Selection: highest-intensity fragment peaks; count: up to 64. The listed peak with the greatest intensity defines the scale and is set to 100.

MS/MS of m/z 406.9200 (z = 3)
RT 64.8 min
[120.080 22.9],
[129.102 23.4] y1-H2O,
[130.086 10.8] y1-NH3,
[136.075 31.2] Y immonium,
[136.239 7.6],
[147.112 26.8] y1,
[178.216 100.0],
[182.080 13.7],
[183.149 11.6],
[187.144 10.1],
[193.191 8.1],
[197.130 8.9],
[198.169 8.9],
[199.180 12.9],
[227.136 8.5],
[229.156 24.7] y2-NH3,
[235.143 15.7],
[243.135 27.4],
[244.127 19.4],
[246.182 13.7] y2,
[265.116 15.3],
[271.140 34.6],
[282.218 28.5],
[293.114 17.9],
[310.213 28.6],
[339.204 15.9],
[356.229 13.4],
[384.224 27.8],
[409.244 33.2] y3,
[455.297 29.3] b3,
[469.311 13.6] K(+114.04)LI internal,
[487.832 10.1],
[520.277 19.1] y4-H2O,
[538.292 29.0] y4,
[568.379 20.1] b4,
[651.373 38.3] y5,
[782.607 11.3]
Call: VK(+114.04)LILEYVK 99%
Elemental formula: C58H99N13O15; Calculated mass: 1217.7384 Da; Error: -0.2 ppm; Explained intensity: 40%; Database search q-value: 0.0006; Protein's organism: Homo sapiens

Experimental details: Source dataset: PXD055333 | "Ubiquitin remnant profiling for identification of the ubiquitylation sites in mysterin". Material from Homo sapiens was analysed. Recorded for this sample: strain: HEK293T; material: cells; genotype: mysterin wild type overexpression; extract: K-ε-GG ubiquitin remnant peptide enrichment. The enzyme used for digestion was trypsin. Fragmentation was carried out by HCD, with Orbitrap Fusion Lumos as the instrument.